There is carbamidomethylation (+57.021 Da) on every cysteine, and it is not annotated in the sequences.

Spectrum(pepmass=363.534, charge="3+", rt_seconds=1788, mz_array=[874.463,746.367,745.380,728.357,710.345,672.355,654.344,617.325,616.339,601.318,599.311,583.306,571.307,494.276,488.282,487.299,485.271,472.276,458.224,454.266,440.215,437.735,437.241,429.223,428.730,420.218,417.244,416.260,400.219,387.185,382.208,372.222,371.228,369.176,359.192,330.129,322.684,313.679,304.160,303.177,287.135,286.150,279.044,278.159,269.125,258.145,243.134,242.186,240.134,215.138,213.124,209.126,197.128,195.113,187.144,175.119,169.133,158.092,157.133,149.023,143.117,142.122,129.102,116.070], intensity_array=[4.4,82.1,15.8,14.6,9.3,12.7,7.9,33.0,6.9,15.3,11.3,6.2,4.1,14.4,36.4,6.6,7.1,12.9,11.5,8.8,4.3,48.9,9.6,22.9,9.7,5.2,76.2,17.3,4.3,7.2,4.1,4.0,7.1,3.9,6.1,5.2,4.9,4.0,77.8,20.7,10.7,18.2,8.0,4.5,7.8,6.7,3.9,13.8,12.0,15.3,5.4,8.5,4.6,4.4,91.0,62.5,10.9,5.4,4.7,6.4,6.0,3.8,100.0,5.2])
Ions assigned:
175.119  y1 +R
304.160  y2 +Q(deam)
417.244  y3 +L
209.126  y3^2
488.282  y4 +A
617.325  y5 +E
746.367  y6 +E
874.463  y7 +K
437.735  y7^2
494.276  y8^2 +L
215.138  b2 +TL
472.276  b4 +KE
601.318  b5 +E
672.355  b6 +A
158.092  y1-NH3
286.150  y2-H2O
287.135  y2-NH3
400.219  y3-NH3
599.311  y5-H2O
728.357  y6-H2O
428.730  y7-H2O^2
429.223  y7-NH3^2
485.271  y8-H2O^2
197.128  b2-H2O
454.266  b4-H2O
583.306  b5-H2O
654.344  b6-H2O
187.144  a2
240.134  internal KE-H2O
242.186  internal LK
243.134  internal LQ(deam)
258.145  internal KE
330.129  internal EEA
369.176  internal KEE-H2O
371.228  internal LKE
387.185  internal KEE
458.224  internal KEEA
Assignment: TLKEEALQ(deam)R (confident, 99%)
Mods: deamidation on Q8; Calculated monoisotopic mass: 1087.5873 Da; Matched intensity: 73%; Source protein: Beta-taxilin (TXLNB, Q8N3L3); Position in protein: 227-235; Observed mass: 1087.580 Da; Order not shown by the fragments: none

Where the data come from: Sample organism: Homo sapiens. Peptides were generated by digestion with trypsin. Tandem mass spectra were obtained by HCD.